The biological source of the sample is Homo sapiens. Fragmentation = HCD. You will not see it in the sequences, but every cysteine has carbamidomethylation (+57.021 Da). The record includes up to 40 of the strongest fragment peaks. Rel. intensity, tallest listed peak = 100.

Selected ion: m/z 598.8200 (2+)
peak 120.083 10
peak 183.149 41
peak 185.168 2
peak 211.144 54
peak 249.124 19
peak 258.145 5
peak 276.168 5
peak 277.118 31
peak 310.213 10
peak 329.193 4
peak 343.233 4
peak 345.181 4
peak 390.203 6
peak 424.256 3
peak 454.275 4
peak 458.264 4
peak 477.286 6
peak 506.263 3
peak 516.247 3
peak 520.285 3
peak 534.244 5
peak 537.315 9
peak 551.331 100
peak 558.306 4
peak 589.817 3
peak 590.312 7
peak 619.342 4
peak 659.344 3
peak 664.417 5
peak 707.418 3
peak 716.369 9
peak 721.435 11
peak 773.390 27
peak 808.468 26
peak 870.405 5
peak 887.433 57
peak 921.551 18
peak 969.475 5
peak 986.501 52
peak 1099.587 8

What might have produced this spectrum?
PLVNGGTTQGPR - 0.90

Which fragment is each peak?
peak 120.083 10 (none)
peak 183.149 41 (a2)
peak 185.168 2 (none)
peak 211.144 54 (b2)
peak 249.124 19 (none)
peak 258.145 5 (none)
peak 276.168 5 (none)
peak 277.118 31 (none)
peak 310.213 10 (b3)
peak 329.193 4 (y3)
peak 343.233 4 (none)
peak 345.181 4 (none)
peak 390.203 6 (none)
peak 424.256 3 (b4)
peak 454.275 4 (none)
peak 458.264 4 (none)
peak 477.286 6 (none)
peak 506.263 3 (none)
peak 516.247 3 (none)
peak 520.285 3 (b6-H2O)
peak 534.244 5 (none)
peak 537.315 9 (none)
peak 551.331 100 (none)
peak 558.306 4 (y5)
peak 589.817 3 (precursor-H2O^2)
peak 590.312 7 (precursor-NH3^2)
peak 619.342 4 (none)
peak 659.344 3 (y6)
peak 664.417 5 (none)
peak 707.418 3 (none)
peak 716.369 9 (y7)
peak 721.435 11 (none)
peak 773.390 27 (y8)
peak 808.468 26 (none)
peak 870.405 5 (y9-NH3)
peak 887.433 57 (y9)
peak 921.551 18 (none)
peak 969.475 5 (y10-NH3)
peak 986.501 52 (y10)
peak 1099.587 8 (y11)

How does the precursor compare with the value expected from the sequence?
That is an error of -4.6 ppm, since the calculated m/z is 598.8227.

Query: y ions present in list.
y3, y5, y6, y7, y8, y9, y10 and y11.

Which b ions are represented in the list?
b2, b3 and b4.

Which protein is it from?
Mitochondrial Rho GTPase 2 (RHOT2, Q8IXI1), residues 99 to 110.